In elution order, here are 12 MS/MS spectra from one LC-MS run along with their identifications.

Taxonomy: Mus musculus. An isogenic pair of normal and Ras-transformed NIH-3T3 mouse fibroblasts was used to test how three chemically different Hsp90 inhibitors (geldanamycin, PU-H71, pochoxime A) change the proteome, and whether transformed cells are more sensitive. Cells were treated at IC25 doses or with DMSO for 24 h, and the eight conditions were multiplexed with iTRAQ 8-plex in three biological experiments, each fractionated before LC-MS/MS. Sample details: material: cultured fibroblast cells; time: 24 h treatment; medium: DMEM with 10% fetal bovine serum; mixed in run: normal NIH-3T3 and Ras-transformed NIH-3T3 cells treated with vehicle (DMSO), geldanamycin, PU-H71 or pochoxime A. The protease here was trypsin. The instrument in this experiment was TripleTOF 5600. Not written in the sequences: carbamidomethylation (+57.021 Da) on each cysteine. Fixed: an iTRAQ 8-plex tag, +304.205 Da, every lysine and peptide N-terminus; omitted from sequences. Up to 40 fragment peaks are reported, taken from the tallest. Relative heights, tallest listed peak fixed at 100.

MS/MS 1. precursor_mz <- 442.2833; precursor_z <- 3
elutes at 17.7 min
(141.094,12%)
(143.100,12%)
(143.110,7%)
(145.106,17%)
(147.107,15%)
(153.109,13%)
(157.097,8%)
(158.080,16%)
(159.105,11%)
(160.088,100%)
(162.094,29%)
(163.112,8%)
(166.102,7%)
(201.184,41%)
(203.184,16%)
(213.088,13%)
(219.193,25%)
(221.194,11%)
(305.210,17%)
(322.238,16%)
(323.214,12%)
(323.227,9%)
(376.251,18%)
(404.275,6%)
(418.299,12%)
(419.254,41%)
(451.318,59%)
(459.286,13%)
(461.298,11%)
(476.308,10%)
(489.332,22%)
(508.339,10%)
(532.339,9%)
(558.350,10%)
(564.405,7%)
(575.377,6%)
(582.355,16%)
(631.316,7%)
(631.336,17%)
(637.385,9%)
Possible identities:
- ALVTGAGK, probability 95%
Molecular formula: C45[13C]14H105N15[15N]2O16 | Order not fixed by the main ion series: V3-A6
Ions assigned: 451.32 is y1 | 489.33 is b2 | 376.25 is b1 | 508.34 is y2

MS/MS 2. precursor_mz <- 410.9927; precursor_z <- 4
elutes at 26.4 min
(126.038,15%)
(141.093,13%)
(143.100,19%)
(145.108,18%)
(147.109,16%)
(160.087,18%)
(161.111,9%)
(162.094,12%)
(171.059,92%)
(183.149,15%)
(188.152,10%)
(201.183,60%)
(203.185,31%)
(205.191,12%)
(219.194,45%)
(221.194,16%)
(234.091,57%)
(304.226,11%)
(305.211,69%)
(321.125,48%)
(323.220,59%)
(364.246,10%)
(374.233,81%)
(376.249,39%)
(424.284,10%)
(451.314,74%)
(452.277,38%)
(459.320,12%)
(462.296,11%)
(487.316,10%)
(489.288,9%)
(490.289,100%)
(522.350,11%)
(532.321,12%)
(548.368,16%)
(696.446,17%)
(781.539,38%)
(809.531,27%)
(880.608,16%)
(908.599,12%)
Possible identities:
- ANPIQGFSAK, probability 90%
Molecular formula: C60[13C]14H121N19[15N]2O20 | Organism: Mus musculus | Order not fixed by the main ion series: P3-S8
Ions assigned: 490.29 is b2 | 451.31 is y1 | 305.21 is whole tag | 376.25 is b1 | 522.35 is y2 | 462.30 is a2

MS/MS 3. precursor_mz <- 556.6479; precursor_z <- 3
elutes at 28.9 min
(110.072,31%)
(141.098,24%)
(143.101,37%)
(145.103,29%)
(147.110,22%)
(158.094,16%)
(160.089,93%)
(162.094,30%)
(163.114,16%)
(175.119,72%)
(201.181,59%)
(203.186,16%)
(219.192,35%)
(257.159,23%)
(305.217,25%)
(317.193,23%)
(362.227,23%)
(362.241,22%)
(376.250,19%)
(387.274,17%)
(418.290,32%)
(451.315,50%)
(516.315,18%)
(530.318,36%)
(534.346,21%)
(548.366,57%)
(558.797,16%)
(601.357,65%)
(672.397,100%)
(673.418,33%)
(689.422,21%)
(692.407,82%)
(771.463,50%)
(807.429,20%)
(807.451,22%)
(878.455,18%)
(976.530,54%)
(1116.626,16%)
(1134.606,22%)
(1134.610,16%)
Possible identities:
- LRDTADGTFLVR, probability 99%
Molecular formula: C66[13C]7H122N21[15N]O22 | Organism: Mus musculus | Order not fixed by the main ion series: R2-D3, T4-A5, G7-T8, L10-V11
Ions assigned: 672.40 is b3-NH3 | 692.41 is y6 | 175.12 is y1 | 976.53 is b6 | 418.29 is b1 | 257.16 is y2-NH3 | 1134.61 is b8 | 689.42 is b3 | 534.35 is y4 | 807.43 is y7 | 387.27 is y3 | 158.09 is y1-NH3 | 558.80 is b8-H2O^2

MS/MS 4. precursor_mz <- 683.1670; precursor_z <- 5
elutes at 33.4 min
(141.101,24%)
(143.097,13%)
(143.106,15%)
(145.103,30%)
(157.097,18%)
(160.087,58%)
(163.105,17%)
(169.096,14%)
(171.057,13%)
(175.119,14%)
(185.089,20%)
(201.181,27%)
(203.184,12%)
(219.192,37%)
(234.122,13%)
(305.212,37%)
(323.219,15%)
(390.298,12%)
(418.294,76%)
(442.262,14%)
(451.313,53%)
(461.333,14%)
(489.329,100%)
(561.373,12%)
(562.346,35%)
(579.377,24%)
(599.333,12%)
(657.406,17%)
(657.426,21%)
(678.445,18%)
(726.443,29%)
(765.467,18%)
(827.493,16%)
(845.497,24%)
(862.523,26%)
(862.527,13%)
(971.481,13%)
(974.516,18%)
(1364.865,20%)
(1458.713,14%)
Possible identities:
- LAPASTMASQRPVSSTGINFDNPSVQK, probability 90%
Molecular formula: C133[13C]14H243N41[15N]2O47S | Organism: Mus musculus | Order not fixed by the main ion series: P3-A4, S5-T6, M7-N22
Ions assigned: 489.33 is b2 | 418.29 is b1 | 451.31 is y1 | 305.21 is whole tag | 562.35 is y2-NH3 | 726.44 is b5-H2O | 141.10 is internal AP-CO | 579.38 is y2 | 845.50 is b6 | 657.43 is b4 | 678.45 is y3 | 765.47 is y4 | 827.49 is b6-H2O | 461.33 is a2 | 169.10 is internal AP | 862.53 is y5 | 390.30 is a1

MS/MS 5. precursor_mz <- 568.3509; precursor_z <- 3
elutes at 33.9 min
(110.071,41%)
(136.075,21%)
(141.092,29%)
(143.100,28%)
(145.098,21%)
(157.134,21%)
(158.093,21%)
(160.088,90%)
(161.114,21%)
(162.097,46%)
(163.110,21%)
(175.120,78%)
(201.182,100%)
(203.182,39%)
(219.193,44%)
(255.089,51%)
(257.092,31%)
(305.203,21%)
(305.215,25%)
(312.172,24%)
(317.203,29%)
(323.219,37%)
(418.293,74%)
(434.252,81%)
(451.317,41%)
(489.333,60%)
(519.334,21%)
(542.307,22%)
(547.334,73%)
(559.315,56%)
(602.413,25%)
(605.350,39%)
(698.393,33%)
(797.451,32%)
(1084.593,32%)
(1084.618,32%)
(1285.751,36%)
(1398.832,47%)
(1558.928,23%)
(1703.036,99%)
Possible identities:
- LAISSIVRPSSIR, probability 90%
Molecular formula: C68[13C]7H135N22[15N]O21 | Organism: Mus musculus | Order not fixed by the main ion series: S4-R8, P9-I12
Ions assigned: 1703.04 is p | 175.12 is y1 | 418.29 is b1 | 489.33 is b2 | 559.32 is y5 | 1285.75 is y12 | 698.39 is y6-NH3 | 797.45 is y7-NH3 | 1084.59 is y10-NH3 | 602.41 is b3 | 542.31 is y10-H2O^2 | 158.09 is y1-NH3

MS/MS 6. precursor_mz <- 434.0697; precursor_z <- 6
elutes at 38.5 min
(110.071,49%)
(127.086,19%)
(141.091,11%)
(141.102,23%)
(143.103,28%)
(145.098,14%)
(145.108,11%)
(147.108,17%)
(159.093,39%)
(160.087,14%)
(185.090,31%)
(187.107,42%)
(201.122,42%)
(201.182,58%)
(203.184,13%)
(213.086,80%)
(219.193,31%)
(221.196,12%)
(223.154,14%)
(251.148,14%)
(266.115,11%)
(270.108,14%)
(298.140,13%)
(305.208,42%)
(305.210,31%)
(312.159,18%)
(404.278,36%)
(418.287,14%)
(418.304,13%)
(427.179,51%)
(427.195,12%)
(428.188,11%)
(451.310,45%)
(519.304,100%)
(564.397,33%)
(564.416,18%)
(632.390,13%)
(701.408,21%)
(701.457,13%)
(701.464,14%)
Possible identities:
- VDISAPDVDVQGPDWHLK, probability 90%
Molecular formula: C103[13C]14H183N29[15N]2O35 | Organism: Mus musculus | Order not fixed by the main ion series: S4-W15
Ions assigned: 519.30 is b2 | 427.18 is internal PDVD | 110.07 is Imm-H | 451.31 is y1 | 159.09 is Imm-W | 404.28 is b1 | 564.40 is y2 | 305.21 is whole tag | 701.41 is b4-H2O | 270.11 is internal GPD | 701.46 is y3 | 632.39 is b3

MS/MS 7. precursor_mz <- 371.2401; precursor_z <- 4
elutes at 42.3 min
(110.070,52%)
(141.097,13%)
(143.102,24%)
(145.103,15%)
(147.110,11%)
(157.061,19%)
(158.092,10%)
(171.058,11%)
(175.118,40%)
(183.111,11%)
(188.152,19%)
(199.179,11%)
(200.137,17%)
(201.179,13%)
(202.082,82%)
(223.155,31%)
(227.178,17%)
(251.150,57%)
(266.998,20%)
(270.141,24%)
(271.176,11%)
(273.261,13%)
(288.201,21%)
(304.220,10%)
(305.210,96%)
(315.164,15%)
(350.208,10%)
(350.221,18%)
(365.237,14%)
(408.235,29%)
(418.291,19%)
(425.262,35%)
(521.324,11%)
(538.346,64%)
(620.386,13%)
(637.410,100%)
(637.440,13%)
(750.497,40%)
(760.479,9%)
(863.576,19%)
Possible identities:
- ISNLIVLHLR, probability 99%
Molecular formula: C61[13C]7H120N19[15N]O16 | Organism: Mus musculus | Order not fixed by the main ion series: S2-N3
Ions assigned: 637.41 is y5 | 305.21 is whole tag | 202.08 is internal SN | 538.35 is y4 | 251.15 is internal LH | 110.07 is Imm-H | 750.50 is y6 | 175.12 is y1 | 425.26 is y3 | 223.16 is internal LH-CO | 408.24 is y3-NH3 | 288.20 is y2 | 863.58 is y7 | 418.29 is b1 | 315.16 is internal SNL | 620.39 is y5-NH3 | 271.18 is y2-NH3 | 521.32 is y4-NH3 | 158.09 is y1-NH3

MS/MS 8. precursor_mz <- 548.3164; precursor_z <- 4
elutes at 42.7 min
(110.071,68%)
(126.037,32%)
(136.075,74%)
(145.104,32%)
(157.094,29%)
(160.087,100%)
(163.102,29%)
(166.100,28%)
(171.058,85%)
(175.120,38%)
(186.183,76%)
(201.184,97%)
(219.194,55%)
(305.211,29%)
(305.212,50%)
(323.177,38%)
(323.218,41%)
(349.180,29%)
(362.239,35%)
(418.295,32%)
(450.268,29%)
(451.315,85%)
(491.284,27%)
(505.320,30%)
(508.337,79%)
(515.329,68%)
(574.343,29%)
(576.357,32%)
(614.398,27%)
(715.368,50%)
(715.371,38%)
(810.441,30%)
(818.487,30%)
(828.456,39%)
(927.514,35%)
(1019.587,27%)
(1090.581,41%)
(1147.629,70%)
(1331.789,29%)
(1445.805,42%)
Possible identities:
- SFRPNLQLANMVQVIR, probability 90%
Molecular formula: C90[13C]7H164N29[15N]O25S | Organism: Mus musculus | Order not fixed by the main ion series: S1-L6, Q7-A9, Q13-I15
Ions assigned: 515.33 is y4 | 305.21 is whole tag | 1445.81 is b10 | 175.12 is y1 | 1331.79 is b9 | 614.40 is y5 | 1019.59 is b6

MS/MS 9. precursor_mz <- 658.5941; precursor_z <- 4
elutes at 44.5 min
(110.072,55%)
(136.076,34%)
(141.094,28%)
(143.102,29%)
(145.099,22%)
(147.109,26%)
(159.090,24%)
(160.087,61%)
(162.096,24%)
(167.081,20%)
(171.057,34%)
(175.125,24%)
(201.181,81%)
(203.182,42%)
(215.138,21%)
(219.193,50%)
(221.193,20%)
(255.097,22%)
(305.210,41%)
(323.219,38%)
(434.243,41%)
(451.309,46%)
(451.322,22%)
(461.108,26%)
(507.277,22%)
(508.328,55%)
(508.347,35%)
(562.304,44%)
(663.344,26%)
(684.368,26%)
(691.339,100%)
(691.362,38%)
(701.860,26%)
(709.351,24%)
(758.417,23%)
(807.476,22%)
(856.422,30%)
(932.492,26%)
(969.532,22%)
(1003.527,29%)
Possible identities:
- SDTTFLFLVGQDDHNWK, probability 90%
Molecular formula: C106[13C]14H179N29[15N]2O35 | Order not fixed by the main ion series: S1-D2, T3-L6, V9-D12, D13-W16
Ions assigned: 110.07 is Imm-H | 691.36 is b4-H2O | 1003.53 is y5 | 701.86 is y9^2 | 159.09 is Imm-W | 758.42 is y10^2 | 451.32 is y1 | 507.28 is b2 | 969.53 is b6

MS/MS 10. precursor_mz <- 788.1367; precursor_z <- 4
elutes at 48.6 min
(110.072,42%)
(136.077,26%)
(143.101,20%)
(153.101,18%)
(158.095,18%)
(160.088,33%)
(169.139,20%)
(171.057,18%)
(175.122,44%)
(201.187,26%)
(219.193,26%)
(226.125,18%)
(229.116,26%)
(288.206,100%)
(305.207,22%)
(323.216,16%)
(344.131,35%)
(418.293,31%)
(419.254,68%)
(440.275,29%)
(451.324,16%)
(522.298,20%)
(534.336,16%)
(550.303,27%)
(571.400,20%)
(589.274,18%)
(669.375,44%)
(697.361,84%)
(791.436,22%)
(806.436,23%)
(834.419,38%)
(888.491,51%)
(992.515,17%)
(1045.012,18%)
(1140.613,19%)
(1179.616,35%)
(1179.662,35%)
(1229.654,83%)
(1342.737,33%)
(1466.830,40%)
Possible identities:
- NMFHPMDFEDDPLVLNEIREDLR, probability 90%
Molecular formula: C131[13C]7H213N36[15N]O43S2 | Organism: Mus musculus | Order not fixed by the main ion series: P5-D7, F8-D10, P12-D21
Ions assigned: 288.21 is y2 | 697.36 is b3 | 419.25 is b1 | 175.12 is y1 | 669.38 is a3 | 110.07 is Imm-H | 1466.83 is y12 | 834.42 is b4 | 550.30 is b2 | 229.12 is internal DL | 791.44 is y13^2 | 522.30 is a2 | 1140.61 is y9-NH3 | 589.27 is b7^2 | 158.10 is y1-NH3

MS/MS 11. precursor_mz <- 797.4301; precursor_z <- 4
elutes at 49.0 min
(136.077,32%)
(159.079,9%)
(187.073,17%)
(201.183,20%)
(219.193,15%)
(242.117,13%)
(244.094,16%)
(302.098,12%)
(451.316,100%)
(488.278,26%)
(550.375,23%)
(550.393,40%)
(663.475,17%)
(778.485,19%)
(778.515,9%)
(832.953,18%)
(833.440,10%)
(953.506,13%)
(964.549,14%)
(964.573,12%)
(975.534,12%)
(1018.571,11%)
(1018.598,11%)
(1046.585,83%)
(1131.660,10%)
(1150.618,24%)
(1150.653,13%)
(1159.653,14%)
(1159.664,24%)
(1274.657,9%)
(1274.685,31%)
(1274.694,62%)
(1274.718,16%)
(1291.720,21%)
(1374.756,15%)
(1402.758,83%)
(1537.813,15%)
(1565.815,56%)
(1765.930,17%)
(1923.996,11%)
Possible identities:
- RAEISNAIDQYVTGTIGEGEDLVK, probability 99%
Molecular formula: C124[13C]14H228N36[15N]2O47 | Organism: Mus musculus | Order not fixed by the main ion series: R1-N6, G14-T15, G17-E20
Ions assigned: 451.32 is y1 | 1402.76 is b10 | 1046.59 is b7 | 1274.69 is b9 | 1565.82 is b11 | 550.39 is y2 | 136.08 is Imm-Y | 488.28 is b6^2 | 1150.62 is y8 | 1159.66 is b8 | 778.49 is y4 | 832.95 is b12^2 | 663.48 is y3 | 1765.93 is b13 | 1537.81 is a11 | 1374.76 is a10 | 953.51 is b15-H2O^2 | 975.53 is b6 | 302.10 is internal GED | 1924.00 is b15

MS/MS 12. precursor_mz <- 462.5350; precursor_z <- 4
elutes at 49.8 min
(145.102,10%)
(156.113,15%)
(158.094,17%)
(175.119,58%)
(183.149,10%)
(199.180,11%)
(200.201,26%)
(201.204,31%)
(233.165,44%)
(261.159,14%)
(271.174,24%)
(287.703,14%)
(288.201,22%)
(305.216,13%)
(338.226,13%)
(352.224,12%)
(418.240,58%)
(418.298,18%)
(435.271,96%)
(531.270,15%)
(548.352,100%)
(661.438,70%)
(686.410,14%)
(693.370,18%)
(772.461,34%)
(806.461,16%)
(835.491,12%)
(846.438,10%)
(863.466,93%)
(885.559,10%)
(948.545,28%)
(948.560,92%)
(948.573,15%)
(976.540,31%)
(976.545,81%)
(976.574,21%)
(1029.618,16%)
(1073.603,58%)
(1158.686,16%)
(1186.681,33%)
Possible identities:
- LRECLPLIIFLR, probability 99%
Molecular formula: C79[13C]7H147N22[15N]O19S | Organism: Mus musculus | Order not fixed by the main ion series: none
Ions assigned: 548.35 is y4 | 435.27 is y3 | 863.47 is b4 | 948.56 is a5 | 976.55 is b5 | 661.44 is y5 | 418.24 is y3-NH3 | 1073.60 is b6 | 175.12 is y1 | 233.17 is internal IF-CO | 1186.68 is b7 | 271.17 is y2-NH3 | 288.20 is y2 | 418.30 is b1 | 158.09 is y1-NH3 | 1158.69 is a7 | 261.16 is internal IF | 287.70 is b2^2 | 686.41 is b3-NH3 | 352.22 is b3^2 | 846.44 is b4-NH3